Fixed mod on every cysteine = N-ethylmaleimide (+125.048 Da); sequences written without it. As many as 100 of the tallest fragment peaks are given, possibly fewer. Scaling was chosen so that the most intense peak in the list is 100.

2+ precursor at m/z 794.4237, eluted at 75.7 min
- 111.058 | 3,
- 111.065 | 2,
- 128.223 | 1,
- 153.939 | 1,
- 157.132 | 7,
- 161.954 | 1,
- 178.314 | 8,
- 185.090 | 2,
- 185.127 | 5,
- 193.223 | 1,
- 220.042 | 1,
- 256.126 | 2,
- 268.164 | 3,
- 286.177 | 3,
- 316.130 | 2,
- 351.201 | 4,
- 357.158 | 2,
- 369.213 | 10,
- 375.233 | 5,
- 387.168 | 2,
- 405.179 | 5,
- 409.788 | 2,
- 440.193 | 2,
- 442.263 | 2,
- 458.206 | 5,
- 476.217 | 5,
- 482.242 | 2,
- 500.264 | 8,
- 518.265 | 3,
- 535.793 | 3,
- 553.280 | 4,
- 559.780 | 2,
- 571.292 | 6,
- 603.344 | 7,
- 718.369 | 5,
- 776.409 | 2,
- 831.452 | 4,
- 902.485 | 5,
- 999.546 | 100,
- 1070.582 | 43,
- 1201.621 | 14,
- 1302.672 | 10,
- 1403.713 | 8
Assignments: 375.233 (y3 +SIR), 603.344 (y5 +ID), 718.369 (y6 +D), 831.452 (y7 +L), 902.485 (y8 +A), 999.546 (y9 +P), 1070.582 (y10 +A), 535.793 (y10^2+), 1201.621 (y11 +M), 1302.672 (y12 +T), 1403.713 (y13 +T), 185.127 (b2 +AI), 286.177 (b3 +T), 518.265 (b5 +TM), 268.164 (b3-18), 369.213 (b4-18), 571.292 (b6-18), 157.132 (a2), 405.179 (internal-TTMA)
Putative peptide: AITTMAPALDIDSIR
Conf.: 99%
Alternative assignments: none close
Elemental formula: C68H118N18O23S | Calculated monoisotopic mass: 1586.8338 Da | Matched intensity: 78% | Measured neutral mass: 1586.833 Da | Residues whose order the peaks leave open: A1-I2, I11-D12, S13-R15

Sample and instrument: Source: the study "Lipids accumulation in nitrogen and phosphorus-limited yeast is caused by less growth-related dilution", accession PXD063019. The study covers Yarrowia lipolytica and Rhodotorula toruloides. Sample details: strain: IFO0880; material: cells; method: label-free data-dependent acquisition, Orbitrap Fusion Lumos. Proteins were cut into peptides with trypsin. MS2 fragmentation method: HCD.